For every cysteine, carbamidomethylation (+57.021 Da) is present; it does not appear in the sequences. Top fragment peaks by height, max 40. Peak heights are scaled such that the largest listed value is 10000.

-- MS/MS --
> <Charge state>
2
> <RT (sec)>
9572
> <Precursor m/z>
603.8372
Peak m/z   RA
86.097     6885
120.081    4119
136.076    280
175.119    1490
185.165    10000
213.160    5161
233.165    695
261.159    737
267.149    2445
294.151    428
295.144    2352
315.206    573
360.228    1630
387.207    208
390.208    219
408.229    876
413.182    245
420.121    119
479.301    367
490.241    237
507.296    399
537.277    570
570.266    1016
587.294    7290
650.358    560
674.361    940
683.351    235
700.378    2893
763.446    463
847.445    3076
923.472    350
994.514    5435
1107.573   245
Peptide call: VIFFLPWER (99%)
Modified residues: none
Mass error: +0.1 ppm
Explained intensity: 93%
Bonds covered: 6 of 8
Protein match: Probable glycerol-3-phosphate dehydrogenase, mitochondrial (gpdh-3, P90795)
Annotated peaks:
m/z 175.119: y1
m/z 490.241: y3
m/z 587.294: y4
m/z 294.151: y4++
m/z 700.378: y5
m/z 847.445: y6
m/z 994.514: y7
m/z 213.160: b2
m/z 360.228: b3
m/z 507.296: b4
m/z 570.266: y4-NH3
m/z 683.351: y5-NH3
m/z 185.165: a2
m/z 479.301: a4
m/z 233.165: IF-CO internal
m/z 261.159: IF internal
m/z 267.149: FF-CO internal
m/z 295.144: FF internal
m/z 408.229: IFF internal
m/z 413.182: PWE internal
m/z 86.097: imm L/I
m/z 120.081: imm F

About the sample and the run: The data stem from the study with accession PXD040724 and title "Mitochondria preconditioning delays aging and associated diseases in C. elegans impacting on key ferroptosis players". The sample was sourced from Caenorhabditis elegans. The sample: material: whole worms; extract: tryptic digest of worm lysate. For digestion, trypsin was used. MS used: Q Exactive.